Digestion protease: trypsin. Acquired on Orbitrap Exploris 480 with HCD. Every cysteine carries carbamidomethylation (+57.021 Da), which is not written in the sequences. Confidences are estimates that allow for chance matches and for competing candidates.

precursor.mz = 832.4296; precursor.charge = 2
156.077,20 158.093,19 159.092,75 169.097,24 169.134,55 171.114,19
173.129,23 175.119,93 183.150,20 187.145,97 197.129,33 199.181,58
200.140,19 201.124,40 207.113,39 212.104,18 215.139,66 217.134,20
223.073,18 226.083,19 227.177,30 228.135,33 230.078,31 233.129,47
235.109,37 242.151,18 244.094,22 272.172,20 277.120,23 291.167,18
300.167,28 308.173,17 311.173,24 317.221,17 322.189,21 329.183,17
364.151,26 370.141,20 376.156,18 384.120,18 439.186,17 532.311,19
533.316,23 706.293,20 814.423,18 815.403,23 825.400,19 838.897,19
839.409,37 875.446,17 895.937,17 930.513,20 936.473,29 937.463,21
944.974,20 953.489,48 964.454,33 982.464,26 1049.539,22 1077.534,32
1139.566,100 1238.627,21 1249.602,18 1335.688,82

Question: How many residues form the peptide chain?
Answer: Length: 13 residues.

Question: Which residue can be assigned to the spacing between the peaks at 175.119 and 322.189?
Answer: Observed difference: 147.070. Matching residue: phenylalanine (F). Residue mass: 147.068.

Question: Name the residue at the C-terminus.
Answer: Arginine (R).

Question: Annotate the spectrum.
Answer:
1139.566 y8+
187.145 a2+
175.119 y1+
1335.688 y10+
159.092 immonium W
215.139 b2+
953.489 b8+
197.129 b2-H2O+
311.173 b3-H2O+
322.189 y2+
1238.627 y9+
158.093 y1-NH3+
329.183 b3+

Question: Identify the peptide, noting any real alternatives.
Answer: TLNPVWNQEFIFR
P(correct): 0.90

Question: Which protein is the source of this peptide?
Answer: HECT-type E3 ubiquitin transferase (A0A8R2C6D1), residues 108 to 120 (not unique: other genes encoding it, 4).

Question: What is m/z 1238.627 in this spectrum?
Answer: The identity of the m/z 1238.627 peak is y9+: the last 9 residues (VWNQEFIFR), charge 1+.